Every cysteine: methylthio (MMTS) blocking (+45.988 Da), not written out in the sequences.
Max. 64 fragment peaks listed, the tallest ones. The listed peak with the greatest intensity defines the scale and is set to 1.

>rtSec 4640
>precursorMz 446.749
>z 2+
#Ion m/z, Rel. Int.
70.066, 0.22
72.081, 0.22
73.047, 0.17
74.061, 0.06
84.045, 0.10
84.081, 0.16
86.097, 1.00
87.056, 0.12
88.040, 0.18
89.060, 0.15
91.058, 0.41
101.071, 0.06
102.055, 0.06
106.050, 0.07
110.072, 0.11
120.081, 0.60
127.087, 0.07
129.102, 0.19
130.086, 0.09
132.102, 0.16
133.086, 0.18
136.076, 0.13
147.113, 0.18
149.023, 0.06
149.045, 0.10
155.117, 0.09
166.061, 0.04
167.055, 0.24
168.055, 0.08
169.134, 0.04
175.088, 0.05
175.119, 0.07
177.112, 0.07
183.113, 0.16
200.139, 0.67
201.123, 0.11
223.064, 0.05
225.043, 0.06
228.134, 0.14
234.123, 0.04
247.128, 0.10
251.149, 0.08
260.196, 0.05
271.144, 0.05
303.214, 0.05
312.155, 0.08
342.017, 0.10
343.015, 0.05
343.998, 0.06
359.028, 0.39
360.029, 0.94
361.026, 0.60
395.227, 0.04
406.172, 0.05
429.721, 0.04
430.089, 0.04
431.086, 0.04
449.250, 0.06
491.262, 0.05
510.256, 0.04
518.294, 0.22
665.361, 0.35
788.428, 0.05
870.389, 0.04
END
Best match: NLFGSNIK
Conf.: confident
Modified residues: none; Formula: C40H65N11O12; Theoretical neutral mass: 891.4814 Da; Matched intensity: 37%; Organism: Saccharomyces cerevisiae
Peak labels: immonium L/I (86.097), a2 (200.139), immonium F (120.081), y6 (665.361), y5 (518.294), y1-H2O (129.102), y1 (147.113), immonium K-NH3 (84.081), b2 (228.134), a1 (87.056), y1-NH3 (130.086), y2 (260.196), internal FGSN (406.172)

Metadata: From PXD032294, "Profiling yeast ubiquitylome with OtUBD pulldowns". The sample comes from Saccharomyces cerevisiae. Yeast grown in YPD to mid-log phase and lysed by cryogrinding with NEM. Lysate was native or urea-denatured, then pulled down with OtUBD or control resin and eluted with glycine pH 2.5. Proteins were MMTS-alkylated, trypsin-digested and analysed by LC-MS/MS on a Q Exactive. The peptides result from digestion with trypsin. Mass spectrometer: Q Exactive.